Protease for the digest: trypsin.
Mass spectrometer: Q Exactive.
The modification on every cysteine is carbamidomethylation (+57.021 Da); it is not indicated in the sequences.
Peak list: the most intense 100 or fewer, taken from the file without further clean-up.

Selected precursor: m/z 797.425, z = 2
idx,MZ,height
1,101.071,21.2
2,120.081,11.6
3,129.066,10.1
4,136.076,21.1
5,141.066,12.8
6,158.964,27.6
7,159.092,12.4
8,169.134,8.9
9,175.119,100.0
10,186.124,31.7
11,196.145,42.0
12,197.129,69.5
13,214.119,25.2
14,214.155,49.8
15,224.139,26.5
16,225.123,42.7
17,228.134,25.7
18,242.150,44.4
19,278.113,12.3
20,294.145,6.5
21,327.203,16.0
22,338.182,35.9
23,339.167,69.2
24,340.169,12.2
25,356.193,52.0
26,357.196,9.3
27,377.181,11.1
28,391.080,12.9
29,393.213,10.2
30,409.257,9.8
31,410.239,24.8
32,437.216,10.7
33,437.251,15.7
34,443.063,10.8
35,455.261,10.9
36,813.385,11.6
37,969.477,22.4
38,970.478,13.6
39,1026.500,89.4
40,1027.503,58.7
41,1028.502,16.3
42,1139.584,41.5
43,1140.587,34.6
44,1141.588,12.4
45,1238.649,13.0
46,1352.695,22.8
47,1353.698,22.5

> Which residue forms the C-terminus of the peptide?
Arginine [R].

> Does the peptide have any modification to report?
None.

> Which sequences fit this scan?
QLNVIGGVYNVFDR (0.99)

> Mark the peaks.
101.071 a1, 120.081 Imm-F, 136.076 Imm-Y, 175.119 y1, 186.124 internal NV-CO, 214.119 internal NV, 214.155 a2, 224.139 b2-H2O, 225.123 b2-NH3, 228.134 internal LN, 242.150 b2, 278.113 internal YN, 327.203 internal LNV, 338.182 b3-H2O, 339.167 b3-NH3, 340.169 b3-NH3 isotope, 356.193 b3, 357.196 b3 isotope, 377.181 internal VYN, 437.216 y3, 437.251 b4-H2O, 455.261 b4, 813.385 y6, 969.477 y8, 970.478 y8 isotope, 1026.500 y9, 1027.503 y9 isotope, 1028.502 y9 2nd isotope, 1139.584 y10, 1140.587 y10 isotope, 1141.588 y10 2nd isotope, 1238.649 y11, 1352.695 y12, 1353.698 y12 isotope

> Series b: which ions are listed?
b2, b3 and b4.

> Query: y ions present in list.
y1, y3, y6, y8, y9, y10, y11 and y12.